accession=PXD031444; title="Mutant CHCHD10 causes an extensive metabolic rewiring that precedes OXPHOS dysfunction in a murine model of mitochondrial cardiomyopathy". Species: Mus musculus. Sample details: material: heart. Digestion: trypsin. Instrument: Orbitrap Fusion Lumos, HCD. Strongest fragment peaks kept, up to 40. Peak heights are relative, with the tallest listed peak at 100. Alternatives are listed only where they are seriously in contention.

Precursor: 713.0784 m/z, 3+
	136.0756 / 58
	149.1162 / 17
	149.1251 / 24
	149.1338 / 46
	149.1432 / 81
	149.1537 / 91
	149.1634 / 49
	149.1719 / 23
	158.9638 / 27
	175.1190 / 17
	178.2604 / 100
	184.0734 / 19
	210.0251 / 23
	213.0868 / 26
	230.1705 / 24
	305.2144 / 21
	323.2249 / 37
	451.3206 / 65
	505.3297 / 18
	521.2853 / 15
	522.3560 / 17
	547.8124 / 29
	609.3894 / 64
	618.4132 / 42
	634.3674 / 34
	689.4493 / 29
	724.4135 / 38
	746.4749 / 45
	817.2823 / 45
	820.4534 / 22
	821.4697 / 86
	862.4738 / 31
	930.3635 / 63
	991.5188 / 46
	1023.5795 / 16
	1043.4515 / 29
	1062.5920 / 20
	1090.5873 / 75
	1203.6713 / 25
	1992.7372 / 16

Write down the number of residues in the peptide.
17 residues.

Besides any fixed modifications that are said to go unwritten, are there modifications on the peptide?
Yes, this peptide has a TMTpro tag on K17.

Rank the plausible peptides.
NGVIHLIDEVLIPDSAK[TMTpro] 0.99

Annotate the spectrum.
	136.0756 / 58 unknown
	149.1162 / 17 unknown
	149.1251 / 24 unknown
	149.1338 / 46 unknown
	149.1432 / 81 unknown
	149.1537 / 91 unknown
	149.1634 / 49 unknown
	149.1719 / 23 unknown
	158.9638 / 27 unknown
	175.1190 / 17 unknown
	178.2604 / 100 unknown
	184.0734 / 19 unknown
	210.0251 / 23 unknown
	213.0868 / 26 unknown
	230.1705 / 24 unknown
	305.2144 / 21 whole tag
	323.2249 / 37 unknown
	451.3206 / 65 y1
	505.3297 / 18 y2-NH3
	521.2853 / 15 b5
	522.3560 / 17 y2
	547.8124 / 29 unknown
	609.3894 / 64 y3
	618.4132 / 42 unknown
	634.3674 / 34 b6
	689.4493 / 29 unknown
	724.4135 / 38 y4
	746.4749 / 45 unknown
	817.2823 / 45 unknown
	820.4534 / 22 unknown
	821.4697 / 86 y5
	862.4738 / 31 b8
	930.3635 / 63 unknown
	991.5188 / 46 b9
	1023.5795 / 16 unknown
	1043.4515 / 29 unknown
	1062.5920 / 20 a10
	1090.5873 / 75 b10
	1203.6713 / 25 b11
	1992.7372 / 16 unknown

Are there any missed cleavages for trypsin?
None were missed.

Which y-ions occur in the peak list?
y1, y2, y3, y4 and y5.

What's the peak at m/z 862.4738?
At m/z 862.4738 the ion is b8, which denotes the first 8 residues (NGVIHLID), charge 1+.